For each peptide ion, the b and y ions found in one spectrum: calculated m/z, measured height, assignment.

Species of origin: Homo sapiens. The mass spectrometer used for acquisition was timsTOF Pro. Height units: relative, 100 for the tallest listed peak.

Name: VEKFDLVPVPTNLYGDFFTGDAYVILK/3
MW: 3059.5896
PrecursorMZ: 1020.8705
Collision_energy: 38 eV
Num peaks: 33
373.281 80 y3
472.349 65 y4
504.282 53 b4
619.309 48 b5
635.413 100 y5
637.345 69 y11 2+
670.366 47 b12 2+
706.450 27 y6
726.909 59 b13 2+
732.393 48 b6
808.440 53 b14 2+
821.477 27 y7
831.461 56 b7
878.498 12 y8
894.464 31 b16 2+
967.999 44 b17 2+
979.546 57 y9
1017.515 28 y18 2+
1027.582 77 b9
1041.533 13 b18 2+
1092.057 52 b19 2+
1115.575 73 y20 2+
1126.614 12 y10
1165.109 37 y21 2+
1213.599 59 b22 2+
1273.683 44 y11
1339.726 51 b12
1344.665 77 b24 2+
1388.710 12 y12
1416.747 59 y25 2+
1445.731 13 y13
1457.749 64 b26 2+
1608.794 12 y14

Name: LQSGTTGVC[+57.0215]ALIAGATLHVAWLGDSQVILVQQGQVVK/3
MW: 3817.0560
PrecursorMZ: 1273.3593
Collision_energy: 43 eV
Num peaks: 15
487.251 29 b5
530.330 8 y5
588.299 25 b6
744.389 22 b8
786.447 8 y7
799.449 54 y15 2+
998.599 18 y9
1201.625 45 b12
1272.662 100 b13
1273.708 63 y24 2+
1309.227 46 y25 2+
1354.197 24 b27 2+
1410.739 8 b28 2+
1457.829 20 y28 2+
1537.845 20 y29 2+

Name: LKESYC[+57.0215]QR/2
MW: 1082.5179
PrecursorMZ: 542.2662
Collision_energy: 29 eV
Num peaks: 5
371.229 71 b3
463.208 80 y3
626.271 64 y4
713.304 91 y5
842.346 100 y6

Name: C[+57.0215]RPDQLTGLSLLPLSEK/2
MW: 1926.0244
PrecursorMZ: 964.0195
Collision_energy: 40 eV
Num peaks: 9
476.271 68 y4
529.219 100 b4
573.324 30 y5
686.408 87 y6
770.361 14 b6
1041.515 13 b9
1056.630 84 y10
1241.631 78 b11
1354.715 26 b12

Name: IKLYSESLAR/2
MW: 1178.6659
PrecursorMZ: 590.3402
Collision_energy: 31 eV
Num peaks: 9
242.186 33 b2
355.270 35 b3
359.240 19 y3
446.272 5 y4
575.315 11 y5
662.347 56 y6
825.410 42 y7
938.494 100 y8
1066.589 19 y9

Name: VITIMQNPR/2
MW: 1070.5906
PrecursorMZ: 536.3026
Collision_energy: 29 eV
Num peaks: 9
213.160 35 b2
272.172 28 y2
314.207 34 b3
386.215 20 y3
514.273 47 y4
645.314 40 y5
758.398 42 y6
859.445 100 y7
972.530 19 y8